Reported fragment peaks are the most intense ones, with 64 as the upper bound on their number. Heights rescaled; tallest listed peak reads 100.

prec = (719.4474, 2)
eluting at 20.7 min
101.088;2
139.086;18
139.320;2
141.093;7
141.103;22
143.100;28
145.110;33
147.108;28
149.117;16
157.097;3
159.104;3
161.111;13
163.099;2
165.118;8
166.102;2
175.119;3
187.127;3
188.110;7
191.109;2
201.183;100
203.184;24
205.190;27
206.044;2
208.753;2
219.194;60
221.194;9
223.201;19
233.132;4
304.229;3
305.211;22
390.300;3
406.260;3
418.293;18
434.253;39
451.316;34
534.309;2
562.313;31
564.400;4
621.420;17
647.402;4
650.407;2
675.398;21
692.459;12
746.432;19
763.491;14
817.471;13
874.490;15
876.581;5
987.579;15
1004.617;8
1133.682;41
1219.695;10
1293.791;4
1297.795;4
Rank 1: (itraq8)-EQLAAGLK(itraq8)
Confidence: 99%
Modified residues: an iTRAQ 8-plex tag on the N-terminus and an iTRAQ 8-plex tag on K8; Formula: C50[13C]14H112N16[15N]2O18; Theoretical neutral mass: 1436.8812 Da; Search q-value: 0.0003; Source protein: Aspartate aminotransferase (A0A3Q1GDW7); Residues: 354-361; Species: Acanthochromis polyacanthus; Residues whose order the peaks leave open: none
Interpreted peaks:
101.088;2 "?"
139.086;18 "?"
139.320;2 "?"
141.093;7 "?"
141.103;22 "?"
143.100;28 "?"
145.110;33 "?"
147.108;28 "?"
149.117;16 "?"
157.097;3 "?"
159.104;3 "?"
161.111;13 "?"
163.099;2 "?"
165.118;8 "?"
166.102;2 "?"
175.119;3 "?"
187.127;3 "?"
188.110;7 "?"
191.109;2 "?"
201.183;100 "?"
203.184;24 "?"
205.190;27 "?"
206.044;2 "?"
208.753;2 "?"
219.194;60 "?"
221.194;9 "?"
223.201;19 "?"
233.132;4 "?"
304.229;3 "?"
305.211;22 "tag ion"
390.300;3 "?"
406.260;3 "a_1"
418.293;18 "?"
434.253;39 "b_1"
451.316;34 "y_1"
534.309;2 "?"
562.313;31 "b_2"
564.400;4 "y_2"
621.420;17 "y_3"
647.402;4 "a_3"
650.407;2 "?"
675.398;21 "b_3"
692.459;12 "y_4"
746.432;19 "b_4"
763.491;14 "y_5"
817.471;13 "b_5"
874.490;15 "b_6"
876.581;5 "y_6"
987.579;15 "b_7"
1004.617;8 "?"
1133.682;41 "?"
1219.695;10 "?"
1293.791;4 "?"
1297.795;4 "?"

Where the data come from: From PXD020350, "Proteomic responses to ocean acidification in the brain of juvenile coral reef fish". The specimen is from Acanthochromis polyacanthus. Conditions of this sample: material: whole brain; time: juvenile, 5 weeks old; extract: protein, tryptic peptides, SCX fractionated; mixed channels: control and elevated CO2 (short-term, long-term, inter-generational) for sensitive and tolerant parental phenotypes. The enzyme used for digestion was trypsin. MS/MS acquired on Q Exactive HF.